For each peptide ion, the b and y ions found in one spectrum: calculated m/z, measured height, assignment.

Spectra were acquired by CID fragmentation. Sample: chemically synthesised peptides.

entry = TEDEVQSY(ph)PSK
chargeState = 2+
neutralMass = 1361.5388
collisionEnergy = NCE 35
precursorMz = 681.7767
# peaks
(231.098 26) b2,
(234.145 2) y2,
(331.198 49) y3,
(346.124 20) b3,
(444.697 2) y7²⁺,
(475.167 25) b4,
(509.218 1) y8²⁺,
(566.732 19) y9²⁺,
(574.227 66) y4,
(631.253 11) y10²⁺,
(661.259 85) y5,
(702.294 18) b6,
(789.318 33) y6,
(888.386 46) y7,
(1017.429 22) y8,
(1032.356 45) b8,
(1132.456 100) y9,
(1216.441 3) b10
$$$$

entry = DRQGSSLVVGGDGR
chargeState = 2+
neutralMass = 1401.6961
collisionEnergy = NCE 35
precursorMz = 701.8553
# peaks
(232.140 18) y2,
(272.135 2) b2,
(461.210 4) y5,
(560.279 4) y6,
(644.342 100) y13²⁺,
(659.347 3) y7,
(744.363 1) b7,
(772.431 2) y8,
(843.432 4) b8,
(859.463 2) y9,
(942.500 6) b9,
(999.522 1) b10,
(1003.517 4) y11,
(1056.543 7) b11,
(1131.575 5) y12,
(1171.570 44) b12,
(1228.592 1) b13
$$$$

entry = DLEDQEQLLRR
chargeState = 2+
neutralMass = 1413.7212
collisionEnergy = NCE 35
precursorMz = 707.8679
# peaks
(229.118 1) b2,
(343.227 4) y5²⁺,
(358.161 1) b3,
(471.778 66) y7²⁺,
(473.188 2) b4,
(529.291 20) y8²⁺,
(557.388 1) y4,
(593.812 4) y9²⁺,
(650.354 100) y10²⁺,
(685.447 6) y5,
(730.289 1) b6,
(1240.617 6) b10
$$$$

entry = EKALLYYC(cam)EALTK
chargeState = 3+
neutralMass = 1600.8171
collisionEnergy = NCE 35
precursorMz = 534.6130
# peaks
(216.644 5) y4²⁺,
(248.160 14) y2,
(359.710 9) b6²⁺,
(361.245 36) y3,
(432.282 32) y4,
(441.242 23) b7²⁺,
(442.713 100) y7²⁺,
(521.257 14) b8²⁺,
(524.244 68) y8²⁺,
(555.350 9) b5,
(561.324 32) y5,
(580.786 23) y9²⁺,
(585.779 9) b9²⁺,
(621.297 9) b10²⁺,
(672.847 9) y11²⁺,
(677.839 14) b11²⁺,
(718.413 18) b6,
(721.355 73) y6,
(728.363 9) b12²⁺,
(736.895 5) y12²⁺,
(884.418 32) y7
$$$$

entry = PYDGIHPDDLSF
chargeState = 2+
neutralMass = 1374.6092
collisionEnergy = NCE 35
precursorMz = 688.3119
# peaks
(253.118 13) y2,
(261.123 8) b2,
(342.161 14) b6²⁺,
(366.202 3) y3,
(376.150 23) b3,
(390.687 1) b7²⁺,
(415.688 3) y7²⁺,
(433.172 9) b4,
(448.201 8) b8²⁺,
(472.230 8) y8²⁺,
(481.229 6) y4,
(500.740 15) y9²⁺,
(505.714 43) b9²⁺,
(546.256 27) b5,
(558.254 13) y10²⁺,
(562.256 24) b10²⁺,
(596.256 27) y5,
(605.772 100) b11²⁺,
(639.786 12) y11²⁺,
(683.315 7) b6,
(693.309 6) y6,
(780.367 15) b7,
(830.368 46) y7,
(895.394 18) b8,
(943.452 5) y8,
(1000.473 34) y9,
(1010.421 27) b9,
(1115.500 34) y10,
(1123.505 44) b10,
(1210.537 19) b11,
(1278.564 4) y11
$$$$

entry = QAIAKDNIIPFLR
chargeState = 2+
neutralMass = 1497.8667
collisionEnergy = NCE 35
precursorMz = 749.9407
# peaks
(313.187 6) b3,
(384.224 2) b4,
(435.271 2) y3,
(494.285 4) y8²⁺,
(512.319 1) b5,
(532.324 87) y4,
(558.332 9) y9²⁺,
(593.851 11) y10²⁺,
(627.346 3) b6,
(645.408 24) y5,
(650.393 13) y11²⁺,
(685.911 4) y12²⁺,
(741.389 100) b7,
(758.492 6) y6,
(854.473 4) b8,
(872.535 27) y7,
(967.557 15) b9,
(987.562 43) y8,
(1115.657 13) y9,
(1186.694 16) y10,
(1299.778 4) y11,
(1324.762 2) b12
$$$$

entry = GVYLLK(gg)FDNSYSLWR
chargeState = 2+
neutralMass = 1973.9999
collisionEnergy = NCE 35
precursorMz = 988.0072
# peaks
(320.160 10) b3,
(361.198 14) y2,
(433.245 15) b4,
(474.282 12) y3,
(546.329 16) b5,
(561.314 32) y4,
(707.854 1) b11²⁺,
(715.347 13) y10²⁺,
(724.378 19) y5,
(771.889 13) y11²⁺,
(788.466 41) b6,
(811.410 29) y6,
(828.431 12) y12²⁺,
(900.951 2) b14²⁺,
(909.962 15) y13²⁺,
(925.453 40) y7,
(935.535 22) b7,
(959.497 5) y14²⁺,
(1040.480 50) y8,
(1050.562 16) b8,
(1164.605 9) b9,
(1187.548 100) y9,
(1251.637 6) b10,
(1414.700 12) b11,
(1429.686 54) y10,
(1501.732 5) b12,
(1542.770 16) y11,
(1614.816 10) b13,
(1655.854 2) y12,
(1800.896 10) b14
$$$$

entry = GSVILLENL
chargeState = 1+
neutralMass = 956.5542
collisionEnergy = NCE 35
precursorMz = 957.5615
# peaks
(357.213 6) b4,
(470.297 21) b5,
(488.271 8) y4,
(583.381 49) b6,
(601.356 21) y5,
(712.424 100) b7,
(714.440 23) y6,
(813.508 66) y7,
(826.467 72) b8,
(900.540 3) y8
$$$$